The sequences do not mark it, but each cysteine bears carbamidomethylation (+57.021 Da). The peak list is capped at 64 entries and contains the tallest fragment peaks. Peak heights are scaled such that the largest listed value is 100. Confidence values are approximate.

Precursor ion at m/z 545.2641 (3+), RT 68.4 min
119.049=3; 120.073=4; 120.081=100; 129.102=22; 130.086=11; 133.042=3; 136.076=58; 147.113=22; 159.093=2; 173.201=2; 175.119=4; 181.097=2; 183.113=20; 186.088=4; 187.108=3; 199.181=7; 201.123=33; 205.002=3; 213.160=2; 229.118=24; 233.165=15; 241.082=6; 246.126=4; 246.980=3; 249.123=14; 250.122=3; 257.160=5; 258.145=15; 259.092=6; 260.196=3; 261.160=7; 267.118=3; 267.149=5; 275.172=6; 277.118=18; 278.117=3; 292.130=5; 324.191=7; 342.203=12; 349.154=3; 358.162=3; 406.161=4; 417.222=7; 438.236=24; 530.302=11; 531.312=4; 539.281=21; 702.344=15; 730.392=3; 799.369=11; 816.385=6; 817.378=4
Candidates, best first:
* EVLFEEANYTYQK	0.99
Modifications: none; Precursor mass error: +2.0 ppm; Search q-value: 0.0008; From protein: DNA gyrase subunit B (gyrB, P55992); Location: 662-674; Taxon: Helicobacter pylori; Neutral mass: 1632.770 Da; Stretches of unproven order: E1-V2, F4-A7
Annotation: 120.081 = Imm-F, 129.102 = y1-H2O, 130.086 = y1-NH3, 136.076 = Imm-Y, 147.113 = y1, 186.088 = internal AN, 201.123 = a2, 213.160 = internal VL, 229.118 = b2, 233.165 = internal LF-CO, 241.082 = internal EE-H2O, 249.123 = internal FE-CO, 257.160 = y2-H2O, 258.145 = y2-NH3, 259.092 = internal EE, 261.160 = internal LF, 275.172 = y2, 277.118 = internal FE, 292.130 = internal YQ, 324.191 = b3-H2O, 342.203 = b3, 406.161 = internal FEE, 438.236 = y3, 539.281 = y4, 702.344 = y5, 799.369 = y6-NH3, 816.385 = y6

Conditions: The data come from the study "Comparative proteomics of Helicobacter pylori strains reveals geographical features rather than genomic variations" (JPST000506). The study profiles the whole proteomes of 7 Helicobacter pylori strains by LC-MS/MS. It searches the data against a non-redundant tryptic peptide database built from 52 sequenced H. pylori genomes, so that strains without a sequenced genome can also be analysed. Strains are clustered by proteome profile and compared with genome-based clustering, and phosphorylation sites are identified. Bacterial cell lysates digested with trypsin, with phosphopeptide analysis; LC-MS/MS on Q Exactive and TripleTOF 5600 instruments. Recorded for this sample: organism: Helicobacter pylori. The proteins had been digested by trypsin.